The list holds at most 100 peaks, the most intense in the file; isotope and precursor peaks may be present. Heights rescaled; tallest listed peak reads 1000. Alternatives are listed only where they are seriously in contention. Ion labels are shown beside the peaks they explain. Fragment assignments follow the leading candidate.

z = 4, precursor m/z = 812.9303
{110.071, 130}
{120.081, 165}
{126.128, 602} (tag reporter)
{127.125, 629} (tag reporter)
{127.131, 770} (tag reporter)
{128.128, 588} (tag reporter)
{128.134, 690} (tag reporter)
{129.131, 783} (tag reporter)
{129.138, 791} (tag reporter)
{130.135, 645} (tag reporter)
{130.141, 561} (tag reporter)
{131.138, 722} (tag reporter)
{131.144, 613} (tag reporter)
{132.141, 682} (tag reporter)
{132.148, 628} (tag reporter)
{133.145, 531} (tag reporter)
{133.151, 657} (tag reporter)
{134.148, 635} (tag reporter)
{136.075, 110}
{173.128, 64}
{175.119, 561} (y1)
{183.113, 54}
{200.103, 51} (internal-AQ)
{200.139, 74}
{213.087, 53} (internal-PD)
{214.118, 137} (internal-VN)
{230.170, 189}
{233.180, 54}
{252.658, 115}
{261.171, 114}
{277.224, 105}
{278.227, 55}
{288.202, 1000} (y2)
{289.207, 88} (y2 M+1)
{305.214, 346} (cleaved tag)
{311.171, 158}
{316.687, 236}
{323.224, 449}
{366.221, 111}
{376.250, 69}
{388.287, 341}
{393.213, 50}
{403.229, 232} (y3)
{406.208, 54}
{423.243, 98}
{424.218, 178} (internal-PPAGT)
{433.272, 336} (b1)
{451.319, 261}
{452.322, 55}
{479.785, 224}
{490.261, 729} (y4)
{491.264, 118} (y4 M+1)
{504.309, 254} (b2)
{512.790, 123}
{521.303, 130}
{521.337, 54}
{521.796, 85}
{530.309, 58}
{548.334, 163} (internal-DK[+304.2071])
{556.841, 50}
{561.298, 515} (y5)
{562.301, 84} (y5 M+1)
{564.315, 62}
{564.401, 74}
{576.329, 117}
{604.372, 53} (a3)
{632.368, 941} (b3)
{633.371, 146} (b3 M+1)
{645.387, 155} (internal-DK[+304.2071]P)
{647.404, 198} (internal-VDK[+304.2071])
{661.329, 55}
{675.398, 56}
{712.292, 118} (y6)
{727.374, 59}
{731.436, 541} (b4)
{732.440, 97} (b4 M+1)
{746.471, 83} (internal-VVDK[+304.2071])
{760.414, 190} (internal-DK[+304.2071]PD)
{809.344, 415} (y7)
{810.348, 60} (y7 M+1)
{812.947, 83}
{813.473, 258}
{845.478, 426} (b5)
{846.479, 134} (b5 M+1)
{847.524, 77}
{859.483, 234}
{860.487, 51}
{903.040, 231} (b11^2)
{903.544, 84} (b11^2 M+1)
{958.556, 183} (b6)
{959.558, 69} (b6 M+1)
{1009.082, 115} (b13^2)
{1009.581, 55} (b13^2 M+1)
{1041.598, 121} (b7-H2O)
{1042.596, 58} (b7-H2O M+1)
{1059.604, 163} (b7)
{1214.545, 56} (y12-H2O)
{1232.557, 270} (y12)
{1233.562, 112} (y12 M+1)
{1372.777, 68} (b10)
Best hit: [+304.2071]-QAQVNLTVVDK[+304.2071]PDPPAGTPC[+47.9847]ASDIR (prob. 0.90)
Theoretical neutral mass: 3247.7004 Da | Matched intensity: 81% | Backbone bonds with an ion: 17 of 24 | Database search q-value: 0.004 | Measured neutral mass: 3247.692 Da | Stretches of unproven order: V8-D10, P12-D13, P14-T18

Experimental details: The sample derives from Homo sapiens. Protease used: trypsin. Fragmentation by HCD; spectra measured on Orbitrap Exploris 480.